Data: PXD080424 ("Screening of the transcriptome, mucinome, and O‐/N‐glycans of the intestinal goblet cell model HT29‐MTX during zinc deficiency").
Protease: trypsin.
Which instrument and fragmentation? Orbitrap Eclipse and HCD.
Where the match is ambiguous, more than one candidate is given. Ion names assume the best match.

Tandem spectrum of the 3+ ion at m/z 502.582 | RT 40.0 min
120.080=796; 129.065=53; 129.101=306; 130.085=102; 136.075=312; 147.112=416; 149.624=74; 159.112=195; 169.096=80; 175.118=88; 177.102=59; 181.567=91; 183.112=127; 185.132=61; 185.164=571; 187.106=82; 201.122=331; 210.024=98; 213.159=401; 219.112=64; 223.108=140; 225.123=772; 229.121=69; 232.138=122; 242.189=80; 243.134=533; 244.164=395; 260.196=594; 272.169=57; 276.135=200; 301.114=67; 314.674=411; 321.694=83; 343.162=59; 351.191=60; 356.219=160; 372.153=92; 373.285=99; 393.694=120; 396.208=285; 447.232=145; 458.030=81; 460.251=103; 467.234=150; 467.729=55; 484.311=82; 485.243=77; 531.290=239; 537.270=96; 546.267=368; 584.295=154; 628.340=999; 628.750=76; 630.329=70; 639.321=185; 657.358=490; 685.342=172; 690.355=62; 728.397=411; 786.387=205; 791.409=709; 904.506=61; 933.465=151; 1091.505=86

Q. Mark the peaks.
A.
y1 175.12
y2 232.14
y4 447.23
y5 584.30
y6 685.34
y7 786.39
y7²⁺ 393.69
y8 933.47
y8²⁺ 467.23
y10 1091.51
y10²⁺ 546.27
y12²⁺ 639.32
b2 229.12
y10-H2O²⁺ 537.27
a2 201.12
imm. F 120.08

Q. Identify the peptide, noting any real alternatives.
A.
- EVSVSAFTTHSQGR (99%)
Looks chimeric with: VIYPAVEGR/2 at m/z 502.28, with b2 213.16, y4 460.25, y5 531.29, y6 628.34, y7 791.41